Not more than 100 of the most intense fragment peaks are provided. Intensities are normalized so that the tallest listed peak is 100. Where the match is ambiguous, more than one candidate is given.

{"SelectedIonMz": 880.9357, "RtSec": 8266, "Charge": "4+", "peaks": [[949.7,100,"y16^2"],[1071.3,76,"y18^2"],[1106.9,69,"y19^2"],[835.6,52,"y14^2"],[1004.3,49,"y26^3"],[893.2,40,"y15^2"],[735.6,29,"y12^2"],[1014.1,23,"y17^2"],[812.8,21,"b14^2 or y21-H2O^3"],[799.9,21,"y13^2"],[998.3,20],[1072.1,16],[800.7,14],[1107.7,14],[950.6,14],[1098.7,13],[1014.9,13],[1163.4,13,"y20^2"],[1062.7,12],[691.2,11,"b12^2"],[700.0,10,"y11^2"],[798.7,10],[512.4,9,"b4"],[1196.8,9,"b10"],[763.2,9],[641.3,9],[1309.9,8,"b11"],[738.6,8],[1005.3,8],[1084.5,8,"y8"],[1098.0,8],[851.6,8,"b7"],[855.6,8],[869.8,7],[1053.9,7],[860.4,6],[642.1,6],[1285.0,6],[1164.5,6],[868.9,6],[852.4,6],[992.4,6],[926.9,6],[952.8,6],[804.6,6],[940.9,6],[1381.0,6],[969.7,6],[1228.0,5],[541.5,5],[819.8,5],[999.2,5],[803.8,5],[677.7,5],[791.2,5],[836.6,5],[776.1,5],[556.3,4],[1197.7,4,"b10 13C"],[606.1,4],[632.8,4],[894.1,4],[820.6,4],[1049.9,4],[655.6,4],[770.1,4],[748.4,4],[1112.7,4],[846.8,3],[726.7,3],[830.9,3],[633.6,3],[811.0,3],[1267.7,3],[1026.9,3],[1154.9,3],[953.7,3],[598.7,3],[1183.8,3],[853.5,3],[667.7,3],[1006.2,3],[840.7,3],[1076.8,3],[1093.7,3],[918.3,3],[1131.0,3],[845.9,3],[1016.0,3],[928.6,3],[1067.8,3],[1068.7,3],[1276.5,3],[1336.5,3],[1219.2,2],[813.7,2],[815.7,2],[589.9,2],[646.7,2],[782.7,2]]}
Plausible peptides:
#1 FK(+8.01)EVPELTDEIANELDAEANTVDEYK(+8.01)ENLR(+10.01), 99%
Mods: a heavy SILAC label on K2, a heavy SILAC label on K26 and a heavy SILAC label on R30
Monoisotopic mass: 3519.7103 Da
Mass error: +1.0 ppm
Share of listed intensity explained: 56%
Backbone bonds with an ion: 13 of 29
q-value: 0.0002
Source protein: Trigger factor (tig, A6QHK9)
Position in protein: 244-273
Species: Staphylococcus aureus
Precursor neutral mass: 3519.714 Da
Residues whose order the peaks leave open: F1-V4, P5-L7, T8-E10, N20-V22, D23-R30

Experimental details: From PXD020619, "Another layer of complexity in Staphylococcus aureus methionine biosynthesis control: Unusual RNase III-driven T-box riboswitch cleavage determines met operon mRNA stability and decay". Sample from Staphylococcus aureus subsp. aureus str. Newman. Proteins were subjected to digestion with trypsin. The method of fragmentation was CID. Fragments were measured at unit resolution, so match them within 0.5 m/z.